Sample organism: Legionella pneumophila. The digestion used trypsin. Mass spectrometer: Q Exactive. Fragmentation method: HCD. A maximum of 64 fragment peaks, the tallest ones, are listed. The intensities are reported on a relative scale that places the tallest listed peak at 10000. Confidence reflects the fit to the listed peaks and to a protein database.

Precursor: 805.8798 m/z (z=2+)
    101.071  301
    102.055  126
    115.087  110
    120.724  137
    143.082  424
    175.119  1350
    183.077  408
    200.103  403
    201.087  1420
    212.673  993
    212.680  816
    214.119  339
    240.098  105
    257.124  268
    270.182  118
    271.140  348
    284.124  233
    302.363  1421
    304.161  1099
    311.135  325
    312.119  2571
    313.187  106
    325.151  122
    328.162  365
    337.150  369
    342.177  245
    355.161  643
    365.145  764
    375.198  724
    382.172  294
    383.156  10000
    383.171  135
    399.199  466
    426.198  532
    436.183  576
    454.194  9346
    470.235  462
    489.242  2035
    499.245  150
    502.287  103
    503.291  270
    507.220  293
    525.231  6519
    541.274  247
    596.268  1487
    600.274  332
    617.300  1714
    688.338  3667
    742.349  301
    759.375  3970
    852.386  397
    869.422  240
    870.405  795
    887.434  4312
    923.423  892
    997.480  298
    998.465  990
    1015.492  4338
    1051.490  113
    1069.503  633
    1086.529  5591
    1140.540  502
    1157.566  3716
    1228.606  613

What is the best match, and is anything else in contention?
[-17.0265]-QAEAAAAQQAAQNAER (very strong, 99%)

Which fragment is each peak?
- imm Q, 101.071
- imm E, 102.055
- internal AA-28, 115.087
- internal AA, 143.082
- y1, 175.119
- b2, 183.077
- internal AQ, 200.103
- internal AE, 201.087
- internal AAA, 214.119
- internal QQ, 257.124
- internal AAQ, 271.140
- a3, 284.124
- y2, 304.161
- b3, 312.119
- internal AQQ, 328.162
- internal AAAQ, 342.177
- a4, 355.161
- b4-18, 365.145
- y3, 375.198
- b4, 383.156
- internal AAQQ, 399.199
- a5, 426.198
- b5-18, 436.183
- b5, 454.194
- y4, 489.242
- y9-18^2+, 499.245
- b6-18, 507.220
- b6, 525.231
- b7, 596.268
- y5-17, 600.274
- y5, 617.300
- y6, 688.338
- y7-17, 742.349
- y7, 759.375
- b9, 852.386
- y8-18, 869.422
- y8-17, 870.405
- y8, 887.434
- b10, 923.423
- y9-18, 997.480
- y9-17, 998.465
- y9, 1015.492
- y10-17, 1069.503
- y10, 1086.529
- y11-17, 1140.540
- y11, 1157.566
- y12, 1228.606

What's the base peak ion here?
What appears at m/z 383.156 is b4, namely the first 4 residues (QAEA), charge 1+.

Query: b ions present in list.
b2, b3, b4, b5, b6, b7, b9 and b10.

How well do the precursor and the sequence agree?
From the calculated m/z, 805.8795, an error of +0.4 ppm follows.

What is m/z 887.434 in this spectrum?
Assignment for m/z 887.434: y8, i.e. the last 8 residues (QAAQNAER), charge 1+.